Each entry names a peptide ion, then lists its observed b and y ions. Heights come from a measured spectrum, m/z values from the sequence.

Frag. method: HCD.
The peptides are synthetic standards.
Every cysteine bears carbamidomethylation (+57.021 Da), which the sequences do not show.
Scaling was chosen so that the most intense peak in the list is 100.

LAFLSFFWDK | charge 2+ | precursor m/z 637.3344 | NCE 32
147.11 [10](y1)  185.13 [58](b2)
262.14 [20](y2)  332.20 [46](b3)
445.28 [2](b4)  448.22 [40](y3)
532.31 [3](b5)  545.27 [1](y8(2+))
595.29 [31](y4)  742.36 [35](y5)
829.39 [100](y6)  942.47 [44](y7)
1089.54 [47](y8)  1160.58 [21](y9)

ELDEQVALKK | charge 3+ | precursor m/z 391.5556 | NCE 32
147.11 [46](y1)  194.65 [1](y3(2+))
230.17 [13](y4(2+))  243.13 [3](b2)
275.21 [65](y2)  279.70 [4](y5(2+))
343.73 [5](y6(2+))  358.16 [3](b3)
388.29 [37](y3)  408.25 [6](y7(2+))
459.33 [100](y4)  465.77 [38](y8(2+))
487.20 [3](b4)  558.40 [56](y5)
615.26 [1](b5)  686.46 [27](y6)
815.50 [4](y7)  930.53 [3](y8)

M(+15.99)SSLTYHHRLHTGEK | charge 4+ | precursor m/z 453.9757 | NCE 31
147.11 [54](y1)  167.09 [2](y3(2+))
217.62 [4](y4(2+))  235.07 [8](b2)
326.51 [4](y8(3+))  333.18 [13](y3)
372.20 [27](y9(3+))  420.74 [12](y7(2+))
426.55 [28](y10(3+))  434.22 [34](y4)
460.24 [100](y11(3+))  487.21 [6](b8(2+))
489.27 [75](y8(2+))  497.93 [50](y12(3+))
526.94 [26](y13(3+))  555.95 [16](y14(3+))
557.80 [69](y9(2+))  571.28 [9](y5)
621.81 [7](b10(2+))  639.33 [36](y10(2+))
684.37 [4](y6)  689.85 [99](y11(2+))
699.30 [14](b6)  746.39 [19](y12(2+))
789.91 [4](y13(2+))  977.53 [7](y8)

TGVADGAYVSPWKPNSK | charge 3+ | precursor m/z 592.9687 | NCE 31
147.11 [37](y1)  159.08 [60](b2)
234.14 [12](y2)  258.14 [60](b3)
329.18 [12](b4)  428.74 [19](y7(2+))
445.24 [59](y4)  472.25 [23](y8(2+))
521.79 [9](y9(2+))  572.27 [7](b7)
573.34 [12](y5)  603.32 [22](y10(2+))
667.35 [49](y12(2+))  715.36 [7](b14(2+))
724.86 [59](y13(2+))  759.41 [12](y6)
760.38 [100](y14(2+))  809.91 [18](y15(2+))
838.43 [18](y16(2+))  856.47 [61](y7)
943.50 [60](y8)  1042.57 [27](y9)
1205.63 [10](y10)

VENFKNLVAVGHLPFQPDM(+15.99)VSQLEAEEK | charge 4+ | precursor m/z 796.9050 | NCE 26
147.11 [4](y1)  229.12 [1](b2)
276.16 [5](y2)  343.16 [3](b3)
405.20 [4](y3)  423.23 [1](b7(2+))
467.23 [2](y8(2+))  472.76 [2](b8(2+))
474.60 [1](b13(3+))  476.24 [10](y4)
490.23 [1](b4)  508.28 [1](b9(2+))
516.76 [1](y9(2+))  590.28 [4](y10(2+))
605.28 [11](y5)  654.86 [7](b12(2+))
696.32 [53](y12(2+))  711.40 [22](b13(2+))
718.36 [19](y6)  718.37 [19](b19(3+))
759.92 [1](b14(2+))  780.40 [2](b21(3+))
780.72 [2](y21(3+))  833.46 [29](b15(2+))
845.45 [5](b7)  846.42 [12](y7)
860.78 [3](b23(3+))  897.49 [100](b16(2+))
933.45 [52](y8)  944.52 [3](b8)
1003.53 [19](b18(2+))  1015.56 [4](b9)
1032.52 [18](y9)  1077.05 [17](b19(2+))
1114.63 [5](b10)  1126.58 [5](b20(2+))
1179.56 [5](y10)  1234.13 [2](b22(2+))
1294.58 [3](y11)  1391.64 [10](y12)
1421.79 [8](b13)

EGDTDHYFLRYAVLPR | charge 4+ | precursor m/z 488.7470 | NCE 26
136.59 [2](y2(2+))  175.12 [9](y1)
193.13 [2](y3(2+))  272.17 [77](y2)
385.26 [26](y3)  437.77 [4](y7(2+))
478.94 [35](y11(3+))  484.32 [9](y4)
494.31 [25](y8(2+))  517.28 [62](y12(3+))
550.96 [100](y13(3+))  555.36 [1](y5)
567.84 [36](y9(2+))  589.31 [81](y14(3+))
608.31 [82](y15(3+))  649.37 [42](y10(2+))
718.42 [9](y6)